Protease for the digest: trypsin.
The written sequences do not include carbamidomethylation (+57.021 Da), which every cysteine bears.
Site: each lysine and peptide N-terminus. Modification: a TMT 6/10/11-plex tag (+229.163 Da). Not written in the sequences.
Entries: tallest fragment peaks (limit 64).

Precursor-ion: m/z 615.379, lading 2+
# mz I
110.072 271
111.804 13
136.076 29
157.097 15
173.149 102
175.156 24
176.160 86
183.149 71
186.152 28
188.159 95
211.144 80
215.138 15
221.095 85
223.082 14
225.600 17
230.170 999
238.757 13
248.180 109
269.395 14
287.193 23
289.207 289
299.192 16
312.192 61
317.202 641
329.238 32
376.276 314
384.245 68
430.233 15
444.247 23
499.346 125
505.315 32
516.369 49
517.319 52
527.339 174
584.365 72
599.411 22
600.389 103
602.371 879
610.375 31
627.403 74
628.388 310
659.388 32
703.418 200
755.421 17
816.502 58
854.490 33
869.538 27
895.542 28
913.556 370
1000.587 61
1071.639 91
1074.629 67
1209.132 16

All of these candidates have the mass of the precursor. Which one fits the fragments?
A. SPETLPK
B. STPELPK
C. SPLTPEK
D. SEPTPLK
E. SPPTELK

C
Matched b and y ions: 5 for A, 4 for B, 10 for C, 4 for D and 5 for E.

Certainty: 99%
Peak assignments: 183.149 internal PL-CO, 211.144 internal PL, 215.138 internal LT, 230.170 cleaved tag, 289.207 a1, 312.192 internal PLT, 317.202 b1, 376.276 y1, 499.346 a3, 505.315 y2, 527.339 b3, 584.365 y3-H2O, 600.389 a4, 602.371 y3, 610.375 b4-H2O, 628.388 b4, 703.418 y4, 816.502 y5, 854.490 b6, 895.542 y6-H2O, 913.556 y6